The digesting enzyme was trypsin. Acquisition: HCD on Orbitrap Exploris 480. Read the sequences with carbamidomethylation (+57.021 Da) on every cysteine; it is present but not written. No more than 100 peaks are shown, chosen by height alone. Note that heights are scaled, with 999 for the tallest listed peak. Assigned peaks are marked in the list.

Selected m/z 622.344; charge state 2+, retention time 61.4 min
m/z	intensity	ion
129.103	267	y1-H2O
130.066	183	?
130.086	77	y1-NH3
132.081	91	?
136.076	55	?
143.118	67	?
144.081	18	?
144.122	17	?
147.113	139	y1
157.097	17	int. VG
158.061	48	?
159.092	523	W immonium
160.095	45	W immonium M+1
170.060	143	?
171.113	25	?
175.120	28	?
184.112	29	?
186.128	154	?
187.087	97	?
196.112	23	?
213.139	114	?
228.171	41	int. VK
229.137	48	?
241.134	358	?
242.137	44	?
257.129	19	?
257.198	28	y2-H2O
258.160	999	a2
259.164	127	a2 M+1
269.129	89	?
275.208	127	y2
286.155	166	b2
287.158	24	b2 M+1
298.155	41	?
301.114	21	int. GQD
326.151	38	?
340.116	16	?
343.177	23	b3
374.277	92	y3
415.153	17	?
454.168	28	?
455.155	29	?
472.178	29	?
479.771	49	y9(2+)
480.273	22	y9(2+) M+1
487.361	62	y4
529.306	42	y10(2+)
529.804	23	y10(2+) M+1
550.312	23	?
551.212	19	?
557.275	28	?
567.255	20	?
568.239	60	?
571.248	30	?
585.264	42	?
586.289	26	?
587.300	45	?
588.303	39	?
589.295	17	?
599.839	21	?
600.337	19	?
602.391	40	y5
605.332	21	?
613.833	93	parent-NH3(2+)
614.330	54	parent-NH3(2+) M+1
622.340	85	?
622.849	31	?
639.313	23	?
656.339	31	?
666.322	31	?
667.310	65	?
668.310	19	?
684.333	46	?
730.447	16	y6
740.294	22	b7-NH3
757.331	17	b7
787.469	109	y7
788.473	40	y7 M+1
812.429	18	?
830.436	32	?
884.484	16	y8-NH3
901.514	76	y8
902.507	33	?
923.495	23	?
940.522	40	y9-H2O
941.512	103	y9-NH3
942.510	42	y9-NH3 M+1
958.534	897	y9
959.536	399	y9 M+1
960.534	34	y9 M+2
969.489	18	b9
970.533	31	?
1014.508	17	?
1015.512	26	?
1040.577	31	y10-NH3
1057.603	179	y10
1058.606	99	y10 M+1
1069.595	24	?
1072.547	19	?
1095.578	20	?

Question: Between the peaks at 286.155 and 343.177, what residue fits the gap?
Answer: The two peaks differ by 57.022; this matches glycine (G), residue mass 57.021.

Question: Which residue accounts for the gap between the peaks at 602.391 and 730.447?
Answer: The distance between the peaks is 128.056, which fits the residue mass of glutamine (Q), 128.059.

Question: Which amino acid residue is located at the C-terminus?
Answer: The residue is lysine (K).

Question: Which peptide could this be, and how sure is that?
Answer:
1. WVGNGQDIVKK (confidence 0.99)

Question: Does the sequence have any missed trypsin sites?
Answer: 1; cleavage was missed after K10.

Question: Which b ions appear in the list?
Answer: b2, b3, b7 and b9.